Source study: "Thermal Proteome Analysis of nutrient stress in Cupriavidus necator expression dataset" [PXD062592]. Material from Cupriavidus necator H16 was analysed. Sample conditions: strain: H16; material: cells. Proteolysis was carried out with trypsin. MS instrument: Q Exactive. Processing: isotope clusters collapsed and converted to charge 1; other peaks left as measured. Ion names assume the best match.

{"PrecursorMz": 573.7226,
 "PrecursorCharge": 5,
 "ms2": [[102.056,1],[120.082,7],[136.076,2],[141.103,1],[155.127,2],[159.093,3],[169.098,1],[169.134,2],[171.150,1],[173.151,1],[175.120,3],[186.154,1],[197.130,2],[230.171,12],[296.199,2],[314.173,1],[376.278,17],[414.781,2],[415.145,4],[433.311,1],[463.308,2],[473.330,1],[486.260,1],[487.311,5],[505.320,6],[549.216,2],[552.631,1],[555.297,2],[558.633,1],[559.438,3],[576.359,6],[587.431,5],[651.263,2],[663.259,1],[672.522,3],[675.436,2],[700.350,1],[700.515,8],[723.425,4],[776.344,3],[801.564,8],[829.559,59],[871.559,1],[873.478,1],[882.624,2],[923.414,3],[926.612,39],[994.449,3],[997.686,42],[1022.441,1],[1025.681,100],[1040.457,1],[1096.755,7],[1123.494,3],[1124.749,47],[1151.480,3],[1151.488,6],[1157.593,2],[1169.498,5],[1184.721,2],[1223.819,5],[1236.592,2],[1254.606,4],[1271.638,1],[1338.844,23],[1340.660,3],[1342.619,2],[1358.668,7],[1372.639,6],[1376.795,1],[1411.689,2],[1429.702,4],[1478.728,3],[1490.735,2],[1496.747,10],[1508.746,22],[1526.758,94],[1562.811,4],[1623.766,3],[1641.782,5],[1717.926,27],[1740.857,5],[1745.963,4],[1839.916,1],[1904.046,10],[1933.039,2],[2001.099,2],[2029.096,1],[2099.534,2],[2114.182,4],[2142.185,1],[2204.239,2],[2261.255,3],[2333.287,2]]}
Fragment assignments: -
Likeliest peptide: no confident match
Measured neutral mass: 2863.577 Da